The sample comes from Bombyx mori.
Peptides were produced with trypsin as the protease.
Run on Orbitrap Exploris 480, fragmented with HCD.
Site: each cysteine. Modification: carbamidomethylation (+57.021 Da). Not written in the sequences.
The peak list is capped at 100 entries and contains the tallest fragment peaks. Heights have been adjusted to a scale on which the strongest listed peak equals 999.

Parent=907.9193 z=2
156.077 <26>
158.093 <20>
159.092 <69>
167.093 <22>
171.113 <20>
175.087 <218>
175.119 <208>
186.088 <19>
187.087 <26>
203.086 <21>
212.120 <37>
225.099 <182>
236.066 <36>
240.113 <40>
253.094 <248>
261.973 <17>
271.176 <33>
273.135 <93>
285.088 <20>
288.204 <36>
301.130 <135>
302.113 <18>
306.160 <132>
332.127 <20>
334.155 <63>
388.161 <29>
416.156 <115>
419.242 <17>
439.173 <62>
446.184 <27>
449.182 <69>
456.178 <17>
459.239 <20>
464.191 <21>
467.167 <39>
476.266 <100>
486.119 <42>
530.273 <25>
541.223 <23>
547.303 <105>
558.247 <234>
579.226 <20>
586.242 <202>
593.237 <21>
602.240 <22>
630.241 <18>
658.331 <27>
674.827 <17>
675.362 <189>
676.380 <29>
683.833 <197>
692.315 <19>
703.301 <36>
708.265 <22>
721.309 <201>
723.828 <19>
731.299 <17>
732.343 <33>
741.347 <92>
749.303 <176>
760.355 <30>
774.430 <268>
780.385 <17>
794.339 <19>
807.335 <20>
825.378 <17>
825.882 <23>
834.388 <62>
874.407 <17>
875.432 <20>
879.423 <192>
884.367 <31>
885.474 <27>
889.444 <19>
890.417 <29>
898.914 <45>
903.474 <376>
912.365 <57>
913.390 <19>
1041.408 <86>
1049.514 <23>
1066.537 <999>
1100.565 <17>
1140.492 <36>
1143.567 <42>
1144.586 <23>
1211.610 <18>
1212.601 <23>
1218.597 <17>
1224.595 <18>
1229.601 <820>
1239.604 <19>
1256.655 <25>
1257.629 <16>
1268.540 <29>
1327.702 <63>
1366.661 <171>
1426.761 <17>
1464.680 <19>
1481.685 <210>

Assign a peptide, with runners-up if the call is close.
FWDHYYEVQAGMLR
Match probability: 99%

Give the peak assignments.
{"158.09": "y1-NH3", "159.09": "imm. W", "175.12": "y1", "225.10": "internal DH-CO", "253.09": "internal DH", "271.18": "y2-NH3", "273.14": "internal HY-CO", "288.20": "y2", "301.13": "internal HY", "302.11": "internal WD", "306.16": "a2", "334.16": "b2", "416.16": "internal DHY", "419.24": "y3", "439.17": "internal WDH", "449.18": "b3", "456.18": "internal YYE", "459.24": "y4-NH3", "464.19": "internal HYY", "476.27": "y4", "530.27": "y5-NH3", "547.30": "y5", "558.25": "a4", "586.24": "b4", "593.24": "internal HYYE", "602.24": "internal WDHY", "658.33": "y6-NH3", "674.83": "y11-H2O++", "675.36": "y6", "683.83": "y11++", "721.31": "a5", "731.30": "b5-H2O", "732.34": "y12-H2O++", "741.35": "y12++", "749.30": "b5", "774.43": "y7", "825.38": "y13-H2O++", "825.88": "y13-H2O++ isotope", "834.39": "y13++", "898.91": "prec-H2O++", "903.47": "y8", "912.37": "b6", "1041.41": "b7", "1049.51": "y9-NH3", "1066.54": "y9", "1229.60": "y10", "1268.54": "b9", "1366.66": "y11", "1481.69": "y12"}

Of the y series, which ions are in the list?
y1, y2, y3, y4, y5, y6, y7, y8, y9, y10, y11, y12 and y13.